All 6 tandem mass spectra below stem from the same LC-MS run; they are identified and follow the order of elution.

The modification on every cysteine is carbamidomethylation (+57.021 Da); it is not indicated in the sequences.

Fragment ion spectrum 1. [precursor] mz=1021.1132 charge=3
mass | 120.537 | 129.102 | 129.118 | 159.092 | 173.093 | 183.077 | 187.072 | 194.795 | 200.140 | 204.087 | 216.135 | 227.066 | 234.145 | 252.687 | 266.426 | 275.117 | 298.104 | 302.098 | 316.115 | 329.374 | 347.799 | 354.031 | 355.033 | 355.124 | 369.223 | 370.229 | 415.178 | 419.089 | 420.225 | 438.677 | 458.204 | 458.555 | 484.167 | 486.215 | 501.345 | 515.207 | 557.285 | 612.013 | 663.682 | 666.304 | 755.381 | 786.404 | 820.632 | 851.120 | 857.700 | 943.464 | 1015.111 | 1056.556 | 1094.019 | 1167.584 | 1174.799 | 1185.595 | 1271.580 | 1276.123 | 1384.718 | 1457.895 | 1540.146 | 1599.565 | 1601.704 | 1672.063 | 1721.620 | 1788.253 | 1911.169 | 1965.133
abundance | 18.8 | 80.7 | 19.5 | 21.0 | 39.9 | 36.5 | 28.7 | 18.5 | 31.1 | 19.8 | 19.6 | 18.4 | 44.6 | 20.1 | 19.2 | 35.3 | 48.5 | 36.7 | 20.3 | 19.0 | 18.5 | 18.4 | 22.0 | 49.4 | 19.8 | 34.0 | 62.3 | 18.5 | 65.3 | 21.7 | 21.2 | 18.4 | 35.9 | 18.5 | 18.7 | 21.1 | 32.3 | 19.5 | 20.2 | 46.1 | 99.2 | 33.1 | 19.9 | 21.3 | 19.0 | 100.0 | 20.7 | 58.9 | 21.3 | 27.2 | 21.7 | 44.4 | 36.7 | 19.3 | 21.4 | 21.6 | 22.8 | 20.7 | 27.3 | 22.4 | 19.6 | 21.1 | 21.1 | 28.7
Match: EADGEQDEEEKDDGEAKEISTPTHWSK via the M+1 peak - 90%
Monoisotopic mass: 3059.3116 Da
Cleavages seen: 10 of 26
Organism: Homo sapiens
Fragment matches:
234.145: y2
420.225: y3
557.285: y4
755.381: y6
943.464: y8
1056.556: y9
1185.595: y10
1384.718: y12
1094.019: y19²⁺
316.115: b3
129.102: y1-H2O
216.135: y2-H2O
1167.584: y10-H2O
1271.580: y22-NH3²⁺
183.077: b2-H2O
298.104: b3-H2O
355.124: b4-H2O
484.167: b5-H2O
173.093: a2
1015.111: precursor-NH3³⁺
187.072: int. AD
200.140: int. AK
302.098: int. DGE
159.092: imm(W)

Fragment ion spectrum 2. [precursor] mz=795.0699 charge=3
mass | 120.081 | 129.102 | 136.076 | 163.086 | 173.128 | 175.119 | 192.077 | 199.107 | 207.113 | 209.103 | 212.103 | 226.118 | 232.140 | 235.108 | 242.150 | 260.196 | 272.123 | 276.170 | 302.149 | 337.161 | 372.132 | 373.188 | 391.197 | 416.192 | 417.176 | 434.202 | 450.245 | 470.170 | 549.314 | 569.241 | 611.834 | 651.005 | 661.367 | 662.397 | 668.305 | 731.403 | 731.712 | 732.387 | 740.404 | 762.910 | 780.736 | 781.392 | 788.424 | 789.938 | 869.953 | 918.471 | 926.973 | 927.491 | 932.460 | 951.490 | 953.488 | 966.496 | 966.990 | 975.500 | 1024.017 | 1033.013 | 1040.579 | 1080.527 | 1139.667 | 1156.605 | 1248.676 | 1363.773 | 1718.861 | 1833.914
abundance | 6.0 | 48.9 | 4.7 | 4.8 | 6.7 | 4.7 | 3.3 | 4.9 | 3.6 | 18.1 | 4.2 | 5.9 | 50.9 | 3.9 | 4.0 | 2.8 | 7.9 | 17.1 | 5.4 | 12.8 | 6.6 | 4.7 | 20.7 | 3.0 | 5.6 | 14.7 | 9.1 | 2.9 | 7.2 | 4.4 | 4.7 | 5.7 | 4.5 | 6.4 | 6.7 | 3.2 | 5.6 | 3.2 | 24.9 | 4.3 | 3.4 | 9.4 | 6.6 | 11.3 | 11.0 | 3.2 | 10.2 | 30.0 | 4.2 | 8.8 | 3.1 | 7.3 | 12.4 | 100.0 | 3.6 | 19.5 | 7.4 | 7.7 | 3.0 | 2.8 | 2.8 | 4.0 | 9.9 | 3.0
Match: [Carbamyl]-FKDPNCVGTVLASRPHTLDGR - 99%
Monoisotopic mass: 2382.1863 Da
Precursor error: +0.7 ppm
Cleavages seen: 11 of 20
Organism: Homo sapiens
Fragment matches:
175.119: y1
232.140: y2
611.834: y11²⁺
661.367: y12²⁺
740.404: y14²⁺
789.938: y15²⁺
869.953: y16²⁺
926.973: y17²⁺
975.500: y18²⁺
1033.013: y19²⁺
731.712: y20³⁺
434.202: b3
731.403: y14-H2O²⁺
966.496: y18-H2O²⁺
966.990: y18-NH3²⁺
1024.017: y19-H2O²⁺
302.149: b2-NH3
416.192: b3-H2O
417.176: b3-NH3
163.086: a1
212.103: int. PN
372.132: int. PNC
120.081: imm(F)

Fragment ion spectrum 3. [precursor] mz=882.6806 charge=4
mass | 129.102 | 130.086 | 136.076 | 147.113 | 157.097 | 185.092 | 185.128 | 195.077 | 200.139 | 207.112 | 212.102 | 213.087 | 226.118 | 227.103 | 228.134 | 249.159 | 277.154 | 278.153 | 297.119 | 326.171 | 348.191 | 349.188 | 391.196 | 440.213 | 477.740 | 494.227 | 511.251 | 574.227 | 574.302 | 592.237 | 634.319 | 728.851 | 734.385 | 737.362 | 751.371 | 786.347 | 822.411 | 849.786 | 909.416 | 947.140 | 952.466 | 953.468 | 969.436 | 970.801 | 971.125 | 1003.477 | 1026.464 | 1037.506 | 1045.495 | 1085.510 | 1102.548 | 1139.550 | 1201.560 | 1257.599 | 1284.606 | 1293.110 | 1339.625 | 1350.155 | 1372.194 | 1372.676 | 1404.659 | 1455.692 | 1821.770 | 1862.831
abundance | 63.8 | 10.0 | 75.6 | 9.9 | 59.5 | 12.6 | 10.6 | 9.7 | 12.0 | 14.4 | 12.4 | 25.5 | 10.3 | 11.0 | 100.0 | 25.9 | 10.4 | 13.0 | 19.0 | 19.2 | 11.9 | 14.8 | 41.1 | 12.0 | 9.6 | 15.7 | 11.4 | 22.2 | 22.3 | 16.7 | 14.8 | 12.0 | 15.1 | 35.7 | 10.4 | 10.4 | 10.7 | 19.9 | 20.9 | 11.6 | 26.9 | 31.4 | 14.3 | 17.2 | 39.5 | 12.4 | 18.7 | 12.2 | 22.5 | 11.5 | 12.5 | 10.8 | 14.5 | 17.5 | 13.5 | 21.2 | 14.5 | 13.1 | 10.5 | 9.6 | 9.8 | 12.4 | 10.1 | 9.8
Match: [Carbamyl]-LAYINPDLALEEKNKGNECFQKGDYPQAMK - 90%
Monoisotopic mass: 3526.6861 Da
Precursor error: +2.0 ppm
Cleavages seen: 13 of 29
Organism: Homo sapiens
Fragment matches:
147.113: y1
278.153: y2
349.188: y3
574.302: y5
737.362: y6
909.416: y8
1037.506: y9
1257.599: y21²⁺
1293.110: y22²⁺
1455.692: y25²⁺
970.801: y25³⁺
157.097: b1
228.134: b2
391.196: b3
130.086: y1-NH3
1284.606: y22-NH3²⁺
129.102: a1
200.139: a2
185.092: int. PD-CO
185.128: int. LA
212.102: int. NP
213.087: int. PD
226.118: int. PQ
249.159: int. YI-CO
277.154: int. YI
326.171: int. PDL
348.191: int. AYI
440.213: int. INPD
136.076: imm(Y)
Probable second peptide in the scan: QGQYDPPPGASNILGLEASGHVAELGPGCQGHWK, charge 4, m/z 882.67; its peaks: b5 592.237, b7 786.347, y8 969.436, y12 1339.625

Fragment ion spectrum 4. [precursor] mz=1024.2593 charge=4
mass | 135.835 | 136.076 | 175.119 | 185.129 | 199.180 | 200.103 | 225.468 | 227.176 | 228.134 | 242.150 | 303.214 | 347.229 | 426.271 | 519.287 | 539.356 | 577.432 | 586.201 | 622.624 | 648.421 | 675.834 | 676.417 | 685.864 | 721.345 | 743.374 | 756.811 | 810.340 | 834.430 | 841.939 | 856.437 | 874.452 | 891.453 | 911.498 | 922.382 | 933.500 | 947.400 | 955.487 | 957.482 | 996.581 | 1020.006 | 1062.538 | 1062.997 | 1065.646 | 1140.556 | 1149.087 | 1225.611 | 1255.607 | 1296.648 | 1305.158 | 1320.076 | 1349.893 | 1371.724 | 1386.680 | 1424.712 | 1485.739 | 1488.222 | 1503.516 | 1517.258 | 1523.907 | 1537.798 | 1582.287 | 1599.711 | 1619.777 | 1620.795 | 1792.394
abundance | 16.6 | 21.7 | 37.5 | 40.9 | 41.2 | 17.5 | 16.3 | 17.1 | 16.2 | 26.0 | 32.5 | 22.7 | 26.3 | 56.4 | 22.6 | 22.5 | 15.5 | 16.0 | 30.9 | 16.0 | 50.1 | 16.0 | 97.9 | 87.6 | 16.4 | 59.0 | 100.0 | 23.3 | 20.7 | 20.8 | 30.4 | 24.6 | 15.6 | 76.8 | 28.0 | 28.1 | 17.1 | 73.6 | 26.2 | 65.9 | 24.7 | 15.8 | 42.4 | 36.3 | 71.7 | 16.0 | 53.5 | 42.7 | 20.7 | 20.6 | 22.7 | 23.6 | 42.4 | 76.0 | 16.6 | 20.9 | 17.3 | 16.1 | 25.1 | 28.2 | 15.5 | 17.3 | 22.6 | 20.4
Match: LALQLHPDRNPDDPQAQEKFQDLGAAYEVLSDSEKR - 99%
Monoisotopic mass: 4093.0141 Da
Precursor error: -1.5 ppm
Cleavages seen: 20 of 35
Organism: Homo sapiens
Fragment matches:
175.119: y1
303.214: y2
519.287: y4
721.345: y6
834.430: y7
933.500: y8
1062.538: y9
1225.611: y10
1296.648: y11
1424.712: y13
1537.798: y14
1305.158: y23²⁺
185.129: b2
426.271: b4
539.356: b5
676.417: b6
685.864: b12²⁺
1485.739: b13
743.374: b13²⁺
891.453: b16²⁺
955.487: b17²⁺
1020.006: b18²⁺
675.834: y12-NH3²⁺
1149.087: b20-NH3²⁺
648.421: a6
200.103: int. QA
242.150: int. LQ
136.076: imm(Y)

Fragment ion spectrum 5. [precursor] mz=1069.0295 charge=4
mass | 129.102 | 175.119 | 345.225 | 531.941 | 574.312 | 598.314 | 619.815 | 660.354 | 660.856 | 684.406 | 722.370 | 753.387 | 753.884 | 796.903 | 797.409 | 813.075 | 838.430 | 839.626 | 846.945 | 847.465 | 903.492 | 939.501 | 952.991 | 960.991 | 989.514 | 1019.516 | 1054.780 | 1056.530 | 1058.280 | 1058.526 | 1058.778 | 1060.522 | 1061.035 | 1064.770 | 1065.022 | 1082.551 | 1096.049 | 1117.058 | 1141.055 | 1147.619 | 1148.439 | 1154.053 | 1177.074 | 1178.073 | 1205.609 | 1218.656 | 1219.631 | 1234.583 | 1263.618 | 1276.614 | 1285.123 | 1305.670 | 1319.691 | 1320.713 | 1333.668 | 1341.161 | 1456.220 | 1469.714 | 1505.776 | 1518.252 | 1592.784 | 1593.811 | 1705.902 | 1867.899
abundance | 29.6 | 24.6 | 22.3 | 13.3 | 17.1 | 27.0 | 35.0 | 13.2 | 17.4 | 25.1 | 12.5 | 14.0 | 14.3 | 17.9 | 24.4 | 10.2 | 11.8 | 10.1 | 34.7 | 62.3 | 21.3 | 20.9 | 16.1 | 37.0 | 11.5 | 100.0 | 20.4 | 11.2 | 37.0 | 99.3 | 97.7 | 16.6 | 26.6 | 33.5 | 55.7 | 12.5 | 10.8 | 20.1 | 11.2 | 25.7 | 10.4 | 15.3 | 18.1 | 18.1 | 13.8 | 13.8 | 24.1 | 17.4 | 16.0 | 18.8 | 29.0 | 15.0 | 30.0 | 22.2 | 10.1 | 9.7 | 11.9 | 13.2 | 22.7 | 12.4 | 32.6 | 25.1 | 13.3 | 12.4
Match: [Carbamyl]-KPRPTRAEGSDVANAVLDGADCIMLSGETAKGDYPLEAVR - 90%
Monoisotopic mass: 4272.0903 Da
Precursor error: -0.3 ppm
Cleavages seen: 19 of 39
Organism: Homo sapiens
Fragment matches:
175.119: y1
345.225: y3
684.406: y6
847.465: y7
1019.516: y9
1147.619: y10
574.312: y10²⁺
1218.656: y11
1319.691: y12
660.354: y12²⁺
1505.776: y14
753.387: y14²⁺
1592.784: y15
796.903: y15²⁺
1705.902: y16
1177.074: y22²⁺
1234.583: y23²⁺
1518.252: y29²⁺
619.815: b11²⁺
1593.811: b15
797.409: b15²⁺
531.941: b15³⁺
846.945: b16²⁺
903.492: b17²⁺
960.991: b18²⁺
989.514: b19²⁺
1082.551: b21²⁺
813.075: b23³⁺
1341.161: b25²⁺
1867.899: y36-NH3²⁺
838.430: b16-NH3²⁺
1154.053: b22-NH3²⁺
1064.770: precursor-NH3⁴⁺
660.856: y12²⁺ isotope
753.884: y14²⁺ isotope
1065.022: precursor-NH3⁴⁺ isotope

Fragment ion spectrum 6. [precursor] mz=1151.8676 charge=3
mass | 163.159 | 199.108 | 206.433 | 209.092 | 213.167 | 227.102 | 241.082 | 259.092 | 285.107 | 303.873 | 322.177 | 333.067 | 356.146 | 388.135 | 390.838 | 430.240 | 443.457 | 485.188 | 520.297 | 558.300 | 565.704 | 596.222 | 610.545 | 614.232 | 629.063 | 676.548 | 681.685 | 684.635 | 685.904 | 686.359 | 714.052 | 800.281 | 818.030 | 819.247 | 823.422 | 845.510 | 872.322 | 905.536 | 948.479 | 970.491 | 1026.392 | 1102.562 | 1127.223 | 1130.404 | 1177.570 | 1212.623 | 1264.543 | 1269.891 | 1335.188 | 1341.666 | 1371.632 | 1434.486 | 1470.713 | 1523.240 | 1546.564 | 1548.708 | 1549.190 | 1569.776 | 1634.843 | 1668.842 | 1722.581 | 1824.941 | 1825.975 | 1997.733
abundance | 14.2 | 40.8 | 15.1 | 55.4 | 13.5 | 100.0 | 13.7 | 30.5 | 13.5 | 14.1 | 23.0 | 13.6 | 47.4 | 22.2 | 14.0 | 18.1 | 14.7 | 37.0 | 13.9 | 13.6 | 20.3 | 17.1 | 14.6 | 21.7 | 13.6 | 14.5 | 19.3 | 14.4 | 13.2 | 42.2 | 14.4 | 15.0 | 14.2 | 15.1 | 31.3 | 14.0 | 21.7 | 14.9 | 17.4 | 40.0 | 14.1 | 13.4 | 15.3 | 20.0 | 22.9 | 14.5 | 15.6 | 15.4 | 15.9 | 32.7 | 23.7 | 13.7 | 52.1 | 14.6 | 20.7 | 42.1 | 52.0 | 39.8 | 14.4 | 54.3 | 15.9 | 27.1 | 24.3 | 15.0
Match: [Acetyl]-TTIPEEEEEEEEAAGVVVEEELFHQQGTPR - 90%
Monoisotopic mass: 3452.5743 Da
Precursor error: +1.9 ppm
Cleavages seen: 14 of 29
Organism: Homo sapiens
Fragment matches:
430.240: y4
558.300: y5
686.359: y6
823.422: y7
970.491: y8
1212.623: y10
1341.666: y11
1470.713: y12
1569.776: y13
1668.842: y14
1824.941: y16
948.479: y17²⁺
1177.570: y21²⁺
1548.708: y27²⁺
227.102: b2-H2O
356.146: int. PEE
388.135: int. EEE
485.188: int. PEEE
614.232: int. PEEEE

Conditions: The biological source of the sample is Homo sapiens. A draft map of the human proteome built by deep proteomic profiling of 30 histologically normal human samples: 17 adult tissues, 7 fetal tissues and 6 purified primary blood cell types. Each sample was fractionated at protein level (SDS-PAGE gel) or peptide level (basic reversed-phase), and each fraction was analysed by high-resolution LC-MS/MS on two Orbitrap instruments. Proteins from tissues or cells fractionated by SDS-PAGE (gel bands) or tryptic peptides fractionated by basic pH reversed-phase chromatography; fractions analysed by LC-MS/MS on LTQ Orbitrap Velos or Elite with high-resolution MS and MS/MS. Sample conditions: clinical group: histologically normal; time: fetal; material: ovary; extract: basic reversed-phase peptide fractionation; method: basic reversed-phase fractionation, LTQ Orbitrap Elite; fraction: 22. Proteins were subjected to digestion with trypsin. The fragmentation method was HCD.